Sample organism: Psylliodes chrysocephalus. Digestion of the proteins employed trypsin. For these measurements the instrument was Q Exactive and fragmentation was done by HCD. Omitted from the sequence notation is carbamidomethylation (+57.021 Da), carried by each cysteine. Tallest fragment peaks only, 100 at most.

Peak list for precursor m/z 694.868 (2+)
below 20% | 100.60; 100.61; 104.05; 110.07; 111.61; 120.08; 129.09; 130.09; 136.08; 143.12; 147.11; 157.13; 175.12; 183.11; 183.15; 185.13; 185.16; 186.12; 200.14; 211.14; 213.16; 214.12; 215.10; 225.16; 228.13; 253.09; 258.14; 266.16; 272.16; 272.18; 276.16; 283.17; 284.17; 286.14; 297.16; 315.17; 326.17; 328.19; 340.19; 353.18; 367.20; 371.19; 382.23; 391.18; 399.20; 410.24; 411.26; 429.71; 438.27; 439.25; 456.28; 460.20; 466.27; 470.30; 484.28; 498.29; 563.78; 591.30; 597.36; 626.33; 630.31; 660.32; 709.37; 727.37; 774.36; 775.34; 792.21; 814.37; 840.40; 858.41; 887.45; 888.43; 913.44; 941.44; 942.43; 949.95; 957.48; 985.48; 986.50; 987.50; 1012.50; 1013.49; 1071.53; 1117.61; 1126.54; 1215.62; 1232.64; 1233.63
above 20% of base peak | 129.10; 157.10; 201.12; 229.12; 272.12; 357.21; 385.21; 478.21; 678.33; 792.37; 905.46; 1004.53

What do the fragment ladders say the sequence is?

For precursor m/z 694.868 and charge 2+: neutral mass 1387.721 Da.

Series: y; read from: C-terminus; start: water plus a proton (19.018):
y1 147.11: +128.09 = K
y2 276.16: +129.05 = E
y3 391.18: +115.02 = D
y4 478.21: +87.03 = S
y5 591.30: +113.09 = L/I
y6 678.33: +87.03 = S
y7 792.37: +114.04 = N
y8 905.46: +113.09 = L/I
y9 1004.53: +99.07 = V
y10 1117.61: +113.08 = L/I
y11 1232.64: +115.03 = D
Delta mass, final y ion to intact peptide (MH+): 156.09 = possibly R, or G + V (order not shown)

The b ladder begins at 1.007 (a proton) and is read from the N-terminus:
b(n) 157.10: +156.09 = possibly R, or G + V (order not shown)
b(n) 272.12: +115.02 = D
b(n) 385.21: +113.09 = L/I
b(n) 484.28: +99.07 = V
b(n) 597.36: +113.08 = L/I

These singly charged ions give only part of the sequence: [156.09 Da]DLVLNSLSDEK. I and L are not distinguished.

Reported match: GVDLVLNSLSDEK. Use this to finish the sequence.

156.09 = GV (calculated 156.090)
Peptide mass: 1387.719 Da (calculated).

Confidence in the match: 99%
Explained peaks: y1 +K 147.11, y2 +E 276.16, y3 +D 391.18, y4 +S 478.21, y5 +L 591.30, y6 +S 678.33, y7 +N 792.37, y8 +L 905.46, y9 +V 1004.53, y10 +L 1117.61, y11 +D 1232.64, b2 +GV 157.10, b3 +D 272.12, b4 +L 385.21, b5 +V 484.28, b6 +L 597.36, y1-NH3 130.09, y2-H2O 258.14, y4-H2O 460.20, y6-H2O 660.32, y7-H2O 774.36, y7-NH3 775.34, y8-H2O 887.45, y8-NH3 888.43, y9-NH3 987.50, y11-NH3 1215.62, b4-H2O 367.20, b5-H2O 466.27, a2 129.10, a4 357.21, a5 456.28, int. SL-H2O 183.11, int. LV-CO 185.16, int. LN-CO 200.14, int. SL 201.12, int. LV 213.16, int. VD 215.10, int. LN 228.13, int. DL 229.12, int. LNS-H2O 297.16, int. LNS 315.17, int. VDL 328.19